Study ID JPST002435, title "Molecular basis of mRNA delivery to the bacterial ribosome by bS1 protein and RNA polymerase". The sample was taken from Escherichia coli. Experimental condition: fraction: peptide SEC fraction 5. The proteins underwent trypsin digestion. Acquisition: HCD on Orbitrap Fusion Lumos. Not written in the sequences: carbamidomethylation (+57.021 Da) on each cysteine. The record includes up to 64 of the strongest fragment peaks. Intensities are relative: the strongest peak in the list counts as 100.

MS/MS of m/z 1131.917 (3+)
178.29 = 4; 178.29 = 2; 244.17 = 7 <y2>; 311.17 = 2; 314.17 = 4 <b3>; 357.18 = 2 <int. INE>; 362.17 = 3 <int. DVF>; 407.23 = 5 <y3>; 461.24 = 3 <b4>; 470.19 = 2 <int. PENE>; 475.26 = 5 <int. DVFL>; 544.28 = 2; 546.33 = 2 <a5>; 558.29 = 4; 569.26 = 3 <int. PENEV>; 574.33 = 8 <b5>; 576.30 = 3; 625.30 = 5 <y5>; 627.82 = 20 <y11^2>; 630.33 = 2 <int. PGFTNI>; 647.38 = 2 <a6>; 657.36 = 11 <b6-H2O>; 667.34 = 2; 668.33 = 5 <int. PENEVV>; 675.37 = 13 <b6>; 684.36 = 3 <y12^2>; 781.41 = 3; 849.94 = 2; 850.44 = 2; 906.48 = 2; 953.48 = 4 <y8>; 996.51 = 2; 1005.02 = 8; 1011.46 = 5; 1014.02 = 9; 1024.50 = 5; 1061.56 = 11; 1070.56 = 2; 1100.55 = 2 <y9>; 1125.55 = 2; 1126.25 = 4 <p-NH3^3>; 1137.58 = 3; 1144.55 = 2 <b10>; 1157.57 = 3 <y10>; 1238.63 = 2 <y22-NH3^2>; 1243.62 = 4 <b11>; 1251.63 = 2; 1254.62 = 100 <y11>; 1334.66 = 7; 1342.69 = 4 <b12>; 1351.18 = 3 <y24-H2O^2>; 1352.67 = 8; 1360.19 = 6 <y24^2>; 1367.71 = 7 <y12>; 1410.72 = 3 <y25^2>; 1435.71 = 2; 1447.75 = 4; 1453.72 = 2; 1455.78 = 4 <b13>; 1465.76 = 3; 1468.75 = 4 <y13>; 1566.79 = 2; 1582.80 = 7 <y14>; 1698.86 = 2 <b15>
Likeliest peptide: VDVFLTPENEVVINEINTLPGFTNISMYPK
Estimated probability: 99%
Modifications: none | Molecular formula: C155H241N35O48S | Calculated mass: 3392.7214 Da | Explained intensity: 72% | Bond coverage: 19 of 29 | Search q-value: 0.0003 | Organism: Escherichia coli | Precursor neutral mass: 3392.729 Da